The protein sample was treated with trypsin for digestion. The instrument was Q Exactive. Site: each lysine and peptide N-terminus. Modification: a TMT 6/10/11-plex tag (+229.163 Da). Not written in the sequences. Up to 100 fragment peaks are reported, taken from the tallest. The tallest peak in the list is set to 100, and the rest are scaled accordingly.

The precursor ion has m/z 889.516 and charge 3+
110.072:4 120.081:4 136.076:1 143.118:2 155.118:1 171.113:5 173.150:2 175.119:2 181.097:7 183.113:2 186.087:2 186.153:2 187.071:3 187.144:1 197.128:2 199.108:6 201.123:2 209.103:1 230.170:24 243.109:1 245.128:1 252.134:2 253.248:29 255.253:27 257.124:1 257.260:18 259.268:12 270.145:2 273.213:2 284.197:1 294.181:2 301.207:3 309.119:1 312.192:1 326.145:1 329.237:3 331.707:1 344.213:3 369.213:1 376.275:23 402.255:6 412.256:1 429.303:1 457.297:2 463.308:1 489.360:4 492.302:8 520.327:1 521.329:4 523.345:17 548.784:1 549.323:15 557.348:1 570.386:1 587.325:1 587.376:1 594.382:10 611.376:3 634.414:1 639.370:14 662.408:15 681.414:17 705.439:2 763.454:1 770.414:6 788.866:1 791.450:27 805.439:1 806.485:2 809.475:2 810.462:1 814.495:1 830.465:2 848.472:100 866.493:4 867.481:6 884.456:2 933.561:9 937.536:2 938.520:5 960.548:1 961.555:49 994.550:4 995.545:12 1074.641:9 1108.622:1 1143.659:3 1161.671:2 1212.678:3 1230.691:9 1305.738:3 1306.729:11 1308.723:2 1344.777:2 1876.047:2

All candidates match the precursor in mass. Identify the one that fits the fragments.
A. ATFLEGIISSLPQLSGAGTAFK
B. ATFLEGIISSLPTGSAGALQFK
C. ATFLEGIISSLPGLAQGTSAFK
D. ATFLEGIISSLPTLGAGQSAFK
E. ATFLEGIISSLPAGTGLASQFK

Final answer: D, ATFLEGIISSLPTLGAGQSAFK.

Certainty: 99%
Peak labels:
mz,ion
120.081,F immonium
143.118,internal GI-CO
171.113,internal GI
181.097,internal PT-H2O
183.113,internal IS-H2O
186.087,internal GQ
187.071,internal EG
199.108,internal PT
201.123,internal IS
230.170,whole tag
257.124,internal AGQ
273.213,a(1)
284.197,internal GII
294.181,internal LPT-H2O
301.207,b(1)
312.192,internal LPT
369.213,internal PTLG
376.275,y(1)
402.255,b(2)
521.329,a(3)
523.345,y(2)
549.323,b(3)
594.382,y(3)
634.414,a(4)
662.408,b(4)
681.414,y(4)
763.454,a(5)
791.450,b(5)
809.475,y(5)
830.465,b(6)-H2O
848.472,b(6)
866.493,y(6)
933.561,a(7)
937.536,y(7)
961.555,b(7)
994.550,y(8)
1074.641,b(8)
1143.659,b(9)-H2O
1161.671,b(9)
1230.691,b(10)-H2O
1305.738,y(11)